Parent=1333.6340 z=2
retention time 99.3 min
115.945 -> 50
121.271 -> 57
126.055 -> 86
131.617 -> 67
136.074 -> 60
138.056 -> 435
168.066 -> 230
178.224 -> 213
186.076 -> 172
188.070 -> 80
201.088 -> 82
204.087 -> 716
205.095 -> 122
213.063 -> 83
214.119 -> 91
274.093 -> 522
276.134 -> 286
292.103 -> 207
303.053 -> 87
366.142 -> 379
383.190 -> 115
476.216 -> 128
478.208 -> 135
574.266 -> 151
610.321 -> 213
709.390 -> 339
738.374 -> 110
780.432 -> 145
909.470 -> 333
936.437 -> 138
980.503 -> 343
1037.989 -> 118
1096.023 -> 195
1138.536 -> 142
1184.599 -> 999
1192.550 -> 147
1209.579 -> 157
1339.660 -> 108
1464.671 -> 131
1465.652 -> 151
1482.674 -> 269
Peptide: QWYLFNTGQADGTPGLDLNVAEAW (90%)
Modifications: none | Formula: C122H172N30O38 | Calculated mass: 2665.2449 Da | Precursor error: +3.2 ppm | Explained intensity: 39% | Backbone bonds with an ion: 8 of 23 | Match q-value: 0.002 | Protein match: Neuroendocrine convertase 2 (Pcsk2, P21661) | Precursor neutral mass: 2665.253 Da
Labelled peaks: y11 (1184.599), y2 (276.134), b13 (1482.674), internal-PGLDLN (610.321), b10 (1209.579), b13-17 (1465.652), b4-17 (574.266), b10-17 (1192.550), b9 (1138.536), b7-17 (936.437), b3 (478.208), b13-18 (1464.671), y4 (476.216), y1 (205.095), b5 (738.374), imm. Y (136.074)

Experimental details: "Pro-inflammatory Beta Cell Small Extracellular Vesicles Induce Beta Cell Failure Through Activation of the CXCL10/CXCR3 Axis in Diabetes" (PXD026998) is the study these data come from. Sample from Mus musculus. Sample conditions: strain: MIN6; material: small extracellular vesicles from beta cells. The protein sample was treated with trypsin for digestion. Which instrument and fragmentation? Orbitrap Fusion Lumos and HCD.